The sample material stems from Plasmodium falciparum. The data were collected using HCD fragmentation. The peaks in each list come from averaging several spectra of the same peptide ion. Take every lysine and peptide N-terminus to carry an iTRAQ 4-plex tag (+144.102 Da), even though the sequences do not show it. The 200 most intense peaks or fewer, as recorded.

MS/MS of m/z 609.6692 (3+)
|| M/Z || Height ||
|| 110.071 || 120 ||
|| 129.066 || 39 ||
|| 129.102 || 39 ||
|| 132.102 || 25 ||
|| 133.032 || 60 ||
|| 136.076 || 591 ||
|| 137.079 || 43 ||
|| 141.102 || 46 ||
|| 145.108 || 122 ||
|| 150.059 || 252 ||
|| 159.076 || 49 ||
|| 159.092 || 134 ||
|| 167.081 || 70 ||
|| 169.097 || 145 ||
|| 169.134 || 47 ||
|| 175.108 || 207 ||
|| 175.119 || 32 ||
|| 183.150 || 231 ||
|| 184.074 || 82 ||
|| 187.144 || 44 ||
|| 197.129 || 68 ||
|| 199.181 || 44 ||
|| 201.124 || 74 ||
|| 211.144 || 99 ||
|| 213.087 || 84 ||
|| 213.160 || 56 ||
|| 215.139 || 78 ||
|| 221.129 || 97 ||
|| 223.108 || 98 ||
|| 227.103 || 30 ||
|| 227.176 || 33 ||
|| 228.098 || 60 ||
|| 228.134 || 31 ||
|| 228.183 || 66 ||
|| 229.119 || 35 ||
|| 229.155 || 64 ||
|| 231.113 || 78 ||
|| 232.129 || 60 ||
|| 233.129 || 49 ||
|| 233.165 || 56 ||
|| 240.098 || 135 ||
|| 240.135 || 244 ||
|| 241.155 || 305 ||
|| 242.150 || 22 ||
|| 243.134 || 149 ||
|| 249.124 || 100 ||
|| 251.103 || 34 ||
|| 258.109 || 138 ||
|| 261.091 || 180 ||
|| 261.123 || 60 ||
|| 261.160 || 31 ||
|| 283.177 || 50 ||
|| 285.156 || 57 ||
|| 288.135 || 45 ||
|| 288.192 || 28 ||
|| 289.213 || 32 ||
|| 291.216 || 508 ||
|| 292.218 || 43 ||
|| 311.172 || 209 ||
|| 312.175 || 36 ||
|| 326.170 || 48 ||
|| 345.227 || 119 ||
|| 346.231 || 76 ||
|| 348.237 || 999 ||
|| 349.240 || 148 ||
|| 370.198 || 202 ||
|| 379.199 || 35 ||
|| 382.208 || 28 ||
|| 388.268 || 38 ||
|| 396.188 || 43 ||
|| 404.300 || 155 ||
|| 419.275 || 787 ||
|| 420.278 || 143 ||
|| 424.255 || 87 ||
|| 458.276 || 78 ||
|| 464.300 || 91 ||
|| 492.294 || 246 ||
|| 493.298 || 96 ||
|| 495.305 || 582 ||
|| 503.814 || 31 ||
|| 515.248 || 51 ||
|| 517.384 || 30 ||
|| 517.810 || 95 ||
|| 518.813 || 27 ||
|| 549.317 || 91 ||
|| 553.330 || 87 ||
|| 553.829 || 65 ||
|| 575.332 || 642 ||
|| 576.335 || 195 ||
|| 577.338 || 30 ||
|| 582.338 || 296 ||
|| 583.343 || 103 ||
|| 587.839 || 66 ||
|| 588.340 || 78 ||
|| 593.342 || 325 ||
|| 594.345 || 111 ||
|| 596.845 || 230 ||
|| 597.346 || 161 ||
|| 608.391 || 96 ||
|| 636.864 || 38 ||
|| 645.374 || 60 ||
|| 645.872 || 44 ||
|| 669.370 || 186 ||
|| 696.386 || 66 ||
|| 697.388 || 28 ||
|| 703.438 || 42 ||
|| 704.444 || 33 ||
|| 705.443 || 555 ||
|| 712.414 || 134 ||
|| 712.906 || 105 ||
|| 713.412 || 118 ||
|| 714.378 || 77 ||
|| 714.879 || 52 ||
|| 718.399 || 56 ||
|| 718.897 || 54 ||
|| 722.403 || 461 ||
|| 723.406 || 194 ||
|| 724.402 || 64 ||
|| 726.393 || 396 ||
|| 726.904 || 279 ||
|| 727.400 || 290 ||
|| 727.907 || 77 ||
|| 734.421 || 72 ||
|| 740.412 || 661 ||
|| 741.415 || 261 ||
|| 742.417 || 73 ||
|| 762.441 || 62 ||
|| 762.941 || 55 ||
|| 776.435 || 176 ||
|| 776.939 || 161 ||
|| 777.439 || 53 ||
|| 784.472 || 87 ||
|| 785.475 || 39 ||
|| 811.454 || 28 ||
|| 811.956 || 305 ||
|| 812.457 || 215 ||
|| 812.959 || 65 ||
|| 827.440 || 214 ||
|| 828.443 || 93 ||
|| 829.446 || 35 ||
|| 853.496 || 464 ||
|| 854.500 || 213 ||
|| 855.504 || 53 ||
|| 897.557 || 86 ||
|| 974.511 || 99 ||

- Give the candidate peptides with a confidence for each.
  SLFTFIFTGSYAGK - 0.99

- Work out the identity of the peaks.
  AG internal at 129.066; immonium Y at 136.076; immonium Y M+1 at 137.079; cleaved tag at 145.108; TG internal at 159.076; FT-CO internal at 221.129; SY-CO internal at 223.108; FT-H2O internal at 231.113; LF-CO internal at 233.165; FT internal at 249.124; SY internal at 251.103; LF internal at 261.160; y1 at 291.216; y1 M+1 at 292.218; b2 at 345.227; y2 at 348.237; y2 M+1 at 349.240; FTF internal at 396.188; y3 at 419.275; y3 M+1 at 420.278; a3 at 464.300; b3 at 492.294; b3 M+1 at 493.298; b4-H2O at 575.332; b4-H2O M+1 at 576.335; b4-H2O M+2 at 577.338; y4 at 582.338; y4 M+1 at 583.343; b4 at 593.342; b4 M+1 at 594.345; y5 at 669.370; a5 at 712.414; a5 M+1 at 713.412; b5-H2O at 722.403; b5-H2O M+1 at 723.406; b5-H2O M+2 at 724.402; y6 at 726.393; y6 M+1 at 727.400; b5 at 740.412; b5 M+1 at 741.415; b5 M+2 at 742.417; y7 at 827.440; y7 M+1 at 828.443; y7 M+2 at 829.446; b6 at 853.496; b6 M+1 at 854.500; b6 M+2 at 855.504; y8 at 974.511

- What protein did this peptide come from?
  Multidrug resistance protein 1 (PF3D7_0523000, Q7K6A5), residues 1066 to 1079.